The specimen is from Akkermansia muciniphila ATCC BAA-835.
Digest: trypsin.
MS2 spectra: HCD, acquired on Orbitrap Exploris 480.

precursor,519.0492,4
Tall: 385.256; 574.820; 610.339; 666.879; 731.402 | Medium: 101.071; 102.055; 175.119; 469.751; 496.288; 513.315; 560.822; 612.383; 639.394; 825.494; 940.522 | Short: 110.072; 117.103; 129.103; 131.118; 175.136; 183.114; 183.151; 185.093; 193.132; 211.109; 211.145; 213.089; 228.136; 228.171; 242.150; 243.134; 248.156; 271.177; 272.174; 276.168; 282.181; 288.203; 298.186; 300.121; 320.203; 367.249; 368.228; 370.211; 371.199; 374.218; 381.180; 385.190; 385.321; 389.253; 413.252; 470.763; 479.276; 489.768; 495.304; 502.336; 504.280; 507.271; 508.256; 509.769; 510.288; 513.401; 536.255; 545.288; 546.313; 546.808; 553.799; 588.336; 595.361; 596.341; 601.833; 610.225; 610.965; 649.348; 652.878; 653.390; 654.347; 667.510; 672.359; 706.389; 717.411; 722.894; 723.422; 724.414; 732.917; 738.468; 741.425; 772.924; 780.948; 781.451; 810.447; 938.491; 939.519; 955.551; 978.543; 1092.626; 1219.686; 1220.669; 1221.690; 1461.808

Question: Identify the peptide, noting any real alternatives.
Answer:
1. LQQHFRQPLAIEVQPLR | 99%

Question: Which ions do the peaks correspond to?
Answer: 101.071 = imm. Q, 102.055 = imm. E, 110.072 = imm. H, 175.119 = y(1), 183.151 = int. PL-28, 193.132 = y(3)^2, 211.145 = int. PL, 228.136 = int. VQ, 242.150 = b(2), 243.134 = int. IE, 271.177 = y(2)-17, 282.181 = int. PLA, 288.203 = y(2), 368.228 = y(3)-17, 370.211 = b(3), 385.256 = y(3), 469.751 = b(7)^2, 479.276 = a(4), 495.304 = y(4)-18, 496.288 = y(4)-17, 507.271 = b(4), 509.769 = b(8)-17^2, 513.315 = y(4), 574.820 = b(9)^2, 595.361 = y(5)-17, 610.339 = b(10)^2, 612.383 = y(5), 666.879 = b(11)^2, 722.894 = b(12)-17^2, 723.422 = y(6)-18, 731.402 = b(12)^2, 741.425 = y(6), 938.491 = b(7), 1461.808 = b(12)

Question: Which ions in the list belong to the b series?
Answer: b2, b3, b4, b7, b9, b10, b11 and b12.